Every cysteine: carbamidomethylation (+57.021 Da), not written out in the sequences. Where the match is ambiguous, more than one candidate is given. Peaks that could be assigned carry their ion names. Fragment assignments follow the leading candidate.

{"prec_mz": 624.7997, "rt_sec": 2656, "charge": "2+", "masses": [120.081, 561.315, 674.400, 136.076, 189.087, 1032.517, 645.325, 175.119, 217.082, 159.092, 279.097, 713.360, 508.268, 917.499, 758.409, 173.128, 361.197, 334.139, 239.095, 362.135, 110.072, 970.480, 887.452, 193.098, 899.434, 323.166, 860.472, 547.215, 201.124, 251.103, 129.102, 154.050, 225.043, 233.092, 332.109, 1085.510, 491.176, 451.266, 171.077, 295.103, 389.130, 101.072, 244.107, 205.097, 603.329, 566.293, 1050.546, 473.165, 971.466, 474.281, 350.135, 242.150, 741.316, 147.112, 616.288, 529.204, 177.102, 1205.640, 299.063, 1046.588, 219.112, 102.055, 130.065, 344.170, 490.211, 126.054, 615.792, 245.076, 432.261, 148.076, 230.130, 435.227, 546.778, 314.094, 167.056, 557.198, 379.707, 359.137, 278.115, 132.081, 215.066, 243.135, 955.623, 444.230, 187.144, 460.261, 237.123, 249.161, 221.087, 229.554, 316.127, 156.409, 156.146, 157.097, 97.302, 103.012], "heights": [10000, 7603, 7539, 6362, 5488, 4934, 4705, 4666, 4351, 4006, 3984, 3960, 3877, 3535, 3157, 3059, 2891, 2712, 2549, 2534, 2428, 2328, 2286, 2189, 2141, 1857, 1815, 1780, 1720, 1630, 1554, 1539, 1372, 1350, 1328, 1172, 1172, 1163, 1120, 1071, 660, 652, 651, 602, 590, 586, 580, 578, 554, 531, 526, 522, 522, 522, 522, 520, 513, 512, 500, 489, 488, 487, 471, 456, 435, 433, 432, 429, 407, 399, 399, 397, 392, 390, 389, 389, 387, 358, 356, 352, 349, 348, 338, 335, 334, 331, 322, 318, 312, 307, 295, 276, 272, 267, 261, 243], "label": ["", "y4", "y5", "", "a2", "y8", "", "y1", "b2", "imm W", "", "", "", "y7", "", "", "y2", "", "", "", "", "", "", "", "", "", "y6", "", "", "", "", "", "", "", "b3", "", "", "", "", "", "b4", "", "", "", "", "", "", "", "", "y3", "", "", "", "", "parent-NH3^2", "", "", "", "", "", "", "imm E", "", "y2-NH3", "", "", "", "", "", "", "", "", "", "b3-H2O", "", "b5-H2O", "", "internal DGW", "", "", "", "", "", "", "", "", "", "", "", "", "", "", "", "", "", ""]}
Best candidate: SEDGWISLWR - 90%
PTMs: none | Theoretical neutral mass: 1247.5935 Da | Bond coverage: 8 of 9 | Taxon: Homo sapiens | Measured neutral mass: 1247.585 Da

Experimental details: Taxonomy: Homo sapiens. Sample details: run type: fraction series; strain: Hep3B; material: cells; health: hepatocellular carcinoma; method: Q Exactive, data-dependent LC-MS/MS; fraction: fraction 11. Fragmentation = HCD.